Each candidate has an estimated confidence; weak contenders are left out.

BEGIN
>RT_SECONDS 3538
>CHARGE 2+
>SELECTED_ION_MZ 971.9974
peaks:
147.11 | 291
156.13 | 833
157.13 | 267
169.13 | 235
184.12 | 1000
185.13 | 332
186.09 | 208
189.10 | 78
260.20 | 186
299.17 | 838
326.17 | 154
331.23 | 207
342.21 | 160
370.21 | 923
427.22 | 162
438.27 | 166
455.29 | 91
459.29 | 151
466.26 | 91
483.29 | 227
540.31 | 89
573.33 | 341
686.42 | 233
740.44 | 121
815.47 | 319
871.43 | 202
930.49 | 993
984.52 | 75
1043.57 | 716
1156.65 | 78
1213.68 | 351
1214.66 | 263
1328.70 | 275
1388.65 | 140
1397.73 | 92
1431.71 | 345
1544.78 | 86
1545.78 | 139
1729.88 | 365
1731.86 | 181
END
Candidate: (+43.01)-LNALC(+57.02)DGLIDELNQALK, near certain, 99%
Modifications: carbamylation on the N-terminus and carbamidomethylation on C5
Molecular formula: C82H139N23O29S
Monoisotopic mass: 1941.9830 Da
Precursor error: -1.4 ppm
Matched intensity: 41%
Annotation:
147.11  y1
260.20  y2
299.17  int NAL
331.23  y3
459.29  y4
573.33  y5
686.42  y6
815.47  y7
930.49  y8
1043.57  y9
1156.65  y10
1213.68  y11
1328.70  y12

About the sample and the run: The origin of the sample is Homo sapiens. MS2 fragmentation method: HCD.